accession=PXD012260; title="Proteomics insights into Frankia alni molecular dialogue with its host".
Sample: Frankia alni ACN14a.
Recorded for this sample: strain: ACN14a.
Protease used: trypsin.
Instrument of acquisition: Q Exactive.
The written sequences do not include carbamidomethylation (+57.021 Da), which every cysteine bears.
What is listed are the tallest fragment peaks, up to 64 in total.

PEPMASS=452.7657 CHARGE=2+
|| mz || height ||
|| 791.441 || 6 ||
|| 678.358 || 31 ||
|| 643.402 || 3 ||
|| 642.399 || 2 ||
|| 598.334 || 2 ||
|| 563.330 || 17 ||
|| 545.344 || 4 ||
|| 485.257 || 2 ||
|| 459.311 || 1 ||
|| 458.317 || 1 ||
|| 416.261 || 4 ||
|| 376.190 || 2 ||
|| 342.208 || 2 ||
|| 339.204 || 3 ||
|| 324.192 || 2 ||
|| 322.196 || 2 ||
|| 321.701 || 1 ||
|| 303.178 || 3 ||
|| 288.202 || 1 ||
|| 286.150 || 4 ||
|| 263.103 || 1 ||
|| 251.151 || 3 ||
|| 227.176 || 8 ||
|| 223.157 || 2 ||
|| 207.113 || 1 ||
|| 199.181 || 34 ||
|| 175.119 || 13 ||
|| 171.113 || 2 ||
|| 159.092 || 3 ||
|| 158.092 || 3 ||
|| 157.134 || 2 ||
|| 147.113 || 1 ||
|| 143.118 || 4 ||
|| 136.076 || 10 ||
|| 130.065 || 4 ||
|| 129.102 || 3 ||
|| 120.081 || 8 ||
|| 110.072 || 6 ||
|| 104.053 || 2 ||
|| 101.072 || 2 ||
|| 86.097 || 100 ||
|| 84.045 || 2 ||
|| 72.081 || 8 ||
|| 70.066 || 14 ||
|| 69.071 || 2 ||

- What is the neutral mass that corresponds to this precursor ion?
  The calculation (m/z − 1.00728) × 2 returns 903.517 Da.

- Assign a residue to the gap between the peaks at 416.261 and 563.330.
  With a residue mass of 147.068, phenylalanine (F) matches the gap of 147.069.

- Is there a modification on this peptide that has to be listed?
  Negative.

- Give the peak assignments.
  175.119 y_1 | 303.178 y_2 | 416.261 y_3 | 563.330 y_4 | 678.358 y_5 | 791.441 y_6 | 227.176 b_2 | 158.092 y_1-NH3 | 286.150 y_2-NH3 | 324.192 b_3-H2O | 199.181 a_2 | 263.103 DF internal | 376.190 LDF internal | 84.045 immonium Q-NH3 | 86.097 immonium L/I | 101.072 immonium Q | 120.081 immonium F

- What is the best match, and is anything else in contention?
  * ILDFLQR | 99%

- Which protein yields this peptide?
  Non-haem bromoperoxidase (Bromide peroxidase) (FRAAL0708, Q0RSS8), residues 293 to 299.

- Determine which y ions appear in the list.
  y1, y2, y3, y4, y5 and y6.